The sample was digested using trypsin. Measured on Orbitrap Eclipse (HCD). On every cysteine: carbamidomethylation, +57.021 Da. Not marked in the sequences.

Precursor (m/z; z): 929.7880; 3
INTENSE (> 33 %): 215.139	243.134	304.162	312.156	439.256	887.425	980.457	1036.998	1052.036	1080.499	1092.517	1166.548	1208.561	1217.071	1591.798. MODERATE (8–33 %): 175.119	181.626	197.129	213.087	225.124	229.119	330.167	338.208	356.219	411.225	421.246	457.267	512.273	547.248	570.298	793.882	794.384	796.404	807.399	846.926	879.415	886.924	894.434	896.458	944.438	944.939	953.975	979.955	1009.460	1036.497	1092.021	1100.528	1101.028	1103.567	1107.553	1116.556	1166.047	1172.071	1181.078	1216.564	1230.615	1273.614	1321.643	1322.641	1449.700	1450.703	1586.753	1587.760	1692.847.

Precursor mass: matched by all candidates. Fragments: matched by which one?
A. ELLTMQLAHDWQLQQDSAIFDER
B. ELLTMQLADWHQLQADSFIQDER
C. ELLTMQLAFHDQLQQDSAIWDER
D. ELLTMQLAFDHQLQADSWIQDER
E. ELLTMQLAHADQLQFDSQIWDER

Answer B: ELLTMQLADWHQLQADSFIQDER.

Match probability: 0.99
Identified fragments: 175.12 -> y1; 215.14 -> a2; 225.12 -> b2-H2O; 243.13 -> b2; 304.16 -> y2; 338.21 -> b3-H2O; 356.22 -> b3; 439.26 -> b4-H2O; 457.27 -> b4; 547.25 -> y4; 570.30 -> b5-H2O; 793.88 -> y13++; 794.38 -> y13++ isotope; 807.40 -> y6; 886.92 -> y14++; 894.43 -> y7; 944.44 -> y15++; 944.94 -> y15++ isotope; 979.96 -> y16++; 1009.46 -> y8; 1036.50 -> y17++; 1080.50 -> y9; 1092.02 -> y18-NH3++; 1092.52 -> y18-NH3++ isotope; 1100.53 -> y18++; 1101.03 -> y18++ isotope; 1166.05 -> y19++; 1208.56 -> y10; 1216.56 -> y20++; 1321.64 -> y11; 1322.64 -> y11 isotope; 1449.70 -> y12; 1450.70 -> y12 isotope; 1586.75 -> y13; 1587.76 -> y13 isotope